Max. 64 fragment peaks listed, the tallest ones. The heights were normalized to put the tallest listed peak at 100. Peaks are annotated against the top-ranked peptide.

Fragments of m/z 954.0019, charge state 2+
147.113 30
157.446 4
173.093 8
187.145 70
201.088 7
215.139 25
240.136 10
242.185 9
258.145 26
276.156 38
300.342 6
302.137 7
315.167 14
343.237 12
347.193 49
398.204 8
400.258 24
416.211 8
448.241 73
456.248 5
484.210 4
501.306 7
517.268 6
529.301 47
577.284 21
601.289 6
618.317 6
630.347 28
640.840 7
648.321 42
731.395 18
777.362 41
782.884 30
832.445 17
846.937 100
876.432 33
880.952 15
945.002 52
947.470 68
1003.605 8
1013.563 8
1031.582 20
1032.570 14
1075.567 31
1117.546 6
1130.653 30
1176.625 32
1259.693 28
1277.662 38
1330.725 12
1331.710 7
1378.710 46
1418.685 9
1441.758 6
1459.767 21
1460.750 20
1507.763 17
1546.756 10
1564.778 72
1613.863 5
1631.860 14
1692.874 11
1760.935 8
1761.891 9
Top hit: unknown
Neutral mass: 1905.989 Da

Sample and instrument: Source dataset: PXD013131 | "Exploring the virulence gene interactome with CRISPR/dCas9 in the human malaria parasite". In terms of species, the sample is from Plasmodium falciparum 3D7. Sample conditions: strain: 3D7. The digestion used trypsin. Instrument: Q Exactive HF-X, HCD.